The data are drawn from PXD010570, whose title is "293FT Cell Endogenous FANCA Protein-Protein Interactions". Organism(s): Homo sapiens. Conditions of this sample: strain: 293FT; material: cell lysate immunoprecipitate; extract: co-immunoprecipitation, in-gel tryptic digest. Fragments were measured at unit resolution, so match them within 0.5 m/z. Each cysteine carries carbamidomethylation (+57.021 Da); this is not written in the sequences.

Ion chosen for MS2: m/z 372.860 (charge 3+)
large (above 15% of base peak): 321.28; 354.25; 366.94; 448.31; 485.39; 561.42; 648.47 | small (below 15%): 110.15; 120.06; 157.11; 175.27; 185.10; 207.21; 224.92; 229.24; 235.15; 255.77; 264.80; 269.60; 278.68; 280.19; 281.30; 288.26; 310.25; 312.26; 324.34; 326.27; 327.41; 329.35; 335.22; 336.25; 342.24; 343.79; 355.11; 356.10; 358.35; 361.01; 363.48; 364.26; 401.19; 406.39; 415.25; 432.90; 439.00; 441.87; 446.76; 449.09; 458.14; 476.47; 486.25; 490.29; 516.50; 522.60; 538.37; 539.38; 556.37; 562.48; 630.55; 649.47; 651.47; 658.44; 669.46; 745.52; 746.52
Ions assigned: 485.39 (y8^2); 366.94 (parent-H2O^3); 448.31 (y3); 354.25 (b3-H2O); 561.42 (y4); 648.47 (y5); 288.26 (y2); 745.52 (y6); 441.87 (y7^2); 224.92 (y3^2); 278.68 (b5^2); 335.22 (b6^2); 556.37 (b5); 415.25 (b7^2); 355.11 (b3-H2O M+1); 669.46 (b6); 175.27 (y1); 538.37 (b5-H2O); 110.15 (immonium H); 281.30 (y4^2); 562.48 (y4 M+1); 746.52 (y6 M+1); 649.47 (y5 M+1); 539.38 (b5-H2O M+1)
Top hit: FSHPSLCLR - 99%
PTMs: only the fixed ones
Calculated monoisotopic mass: 1115.5546 Da
Source protein: E3 ubiquitin-protein ligase MYCBP2 (MYCBP2, O75592)
Residues: 216-224
Taxon: Homo sapiens
Neutral mass: 1115.558 Da